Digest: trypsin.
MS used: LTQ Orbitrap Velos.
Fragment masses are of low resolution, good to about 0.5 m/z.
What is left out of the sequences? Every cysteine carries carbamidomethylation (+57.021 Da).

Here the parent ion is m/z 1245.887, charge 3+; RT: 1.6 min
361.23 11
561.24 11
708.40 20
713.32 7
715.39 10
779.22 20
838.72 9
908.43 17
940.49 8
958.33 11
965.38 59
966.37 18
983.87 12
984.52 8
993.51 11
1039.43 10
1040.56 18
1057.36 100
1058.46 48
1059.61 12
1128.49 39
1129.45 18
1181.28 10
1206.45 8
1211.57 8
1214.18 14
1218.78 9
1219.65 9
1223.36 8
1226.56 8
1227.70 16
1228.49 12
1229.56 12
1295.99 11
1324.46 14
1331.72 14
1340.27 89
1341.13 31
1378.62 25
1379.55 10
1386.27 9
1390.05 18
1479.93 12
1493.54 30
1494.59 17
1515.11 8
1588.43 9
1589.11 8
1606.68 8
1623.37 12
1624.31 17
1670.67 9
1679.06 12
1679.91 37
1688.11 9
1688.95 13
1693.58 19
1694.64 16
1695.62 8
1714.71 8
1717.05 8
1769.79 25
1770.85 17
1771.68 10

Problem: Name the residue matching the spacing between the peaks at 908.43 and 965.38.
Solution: The spacing of 56.95 matches glycine (G), whose residue mass is 57.02.

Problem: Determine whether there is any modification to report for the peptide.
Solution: Yes, the peptide is modified: oxidation on M3 and oxidation on M29.

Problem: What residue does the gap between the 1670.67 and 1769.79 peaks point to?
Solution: Difference 99.12, in line with valine (V) (residue mass 99.07).

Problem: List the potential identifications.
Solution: {"DQM[Oxidation]VGPWQVPVADCAVTTASLDSYYGEAM[Oxidation]SIGER": 0.99}

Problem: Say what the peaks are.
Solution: 361.23 -> y3, 561.24 -> y5, 708.40 -> y6, 779.22 -> y7, 908.43 -> y8, 965.38 -> y9, 1128.49 -> y10, 1378.62 -> y12, 1493.54 -> y13, 1606.68 -> y14, 1693.58 -> y15, 983.87 -> y18^2+, 1206.45 -> y22^2+, 1340.27 -> y25^2+, 1390.05 -> y26^2+, 958.33 -> b8, 1057.36 -> b9, 1324.46 -> b12, 1670.67 -> b15, 1769.79 -> b16, 1223.36 -> b23^2+, 1386.27 -> b25^2+, 1515.11 -> b28^2+, 1588.43 -> b29^2+, 1688.11 -> b31^2+, 1717.05 -> b32^2+, 940.49 -> b8-18, 1039.43 -> b9-18, 1214.18 -> b23-18^2+, 966.37 -> y9 M+1, 1058.46 -> b9 M+1, 1129.45 -> y10 M+1, 1379.55 -> y12 M+1, 1494.59 -> y13 M+1, 1694.64 -> y15 M+1, 1770.85 -> b16 M+1